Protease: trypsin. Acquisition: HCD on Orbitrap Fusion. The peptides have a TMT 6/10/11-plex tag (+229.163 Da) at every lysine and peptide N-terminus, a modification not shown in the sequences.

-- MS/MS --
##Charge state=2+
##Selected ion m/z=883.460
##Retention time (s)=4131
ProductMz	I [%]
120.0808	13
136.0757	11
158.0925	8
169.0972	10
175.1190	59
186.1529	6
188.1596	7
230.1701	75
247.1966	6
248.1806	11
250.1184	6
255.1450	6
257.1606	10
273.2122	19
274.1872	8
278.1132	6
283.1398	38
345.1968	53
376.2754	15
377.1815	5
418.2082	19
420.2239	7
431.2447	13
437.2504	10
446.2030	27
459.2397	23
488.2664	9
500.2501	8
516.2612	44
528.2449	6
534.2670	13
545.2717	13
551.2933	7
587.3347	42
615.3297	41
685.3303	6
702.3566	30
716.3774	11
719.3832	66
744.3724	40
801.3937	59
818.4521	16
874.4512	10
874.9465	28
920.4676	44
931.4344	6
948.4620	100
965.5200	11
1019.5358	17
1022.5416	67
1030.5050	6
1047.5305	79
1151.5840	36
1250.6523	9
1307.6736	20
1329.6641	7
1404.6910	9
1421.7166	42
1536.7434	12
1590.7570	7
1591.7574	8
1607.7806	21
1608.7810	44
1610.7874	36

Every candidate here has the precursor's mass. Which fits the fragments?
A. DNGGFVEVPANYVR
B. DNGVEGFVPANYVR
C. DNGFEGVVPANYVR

Answer: B
Number of matched b and y ions: 15 for A, 21 for B and 15 for C.

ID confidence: 99%
Annotated peaks: 948.4620 = b7 | 1047.5305 = b8 | 230.1701 = whole tag | 1022.5416 = y9 | 719.3832 = y6 | 175.1190 = y1 | 801.3937 = b6 | 345.1968 = b1 | 516.2612 = b3 | 920.4676 = a7 | 1421.7166 = y13 | 587.3347 = a4 | 615.3297 = b4 | 744.3724 = b5 | 283.1398 = internal PAN | 1151.5840 = y10 | 702.3566 = y6-NH3 | 874.9465 = precursor-NH3++ | 446.2030 = internal PANY | 459.2397 = b2 | 1307.6736 = y12 | 1019.5358 = a8 | 818.4521 = y7 | 545.2717 = internal PANYV | 534.2670 = y4-NH3 | 120.0808 = imm(F) | 431.2447 = a2 | 136.0757 = imm(Y) | 965.5200 = y8 | 716.3774 = a5 | 169.0972 = internal PA | 874.4512 = precursor-H2O++ | 257.1606 = y2-NH3 | 437.2504 = y3 | 488.2664 = a3 | 1250.6523 = y11 | 1404.6910 = y13-NH3 | 158.0925 = y1-NH3 | 274.1872 = y2 | 1329.6641 = b11 | 551.2933 = y4 | 420.2239 = y3-NH3 | 931.4344 = b7-NH3 | 278.1132 = internal NY | 250.1184 = internal NY-CO | 1030.5050 = b8-NH3 | 377.1815 = internal NYV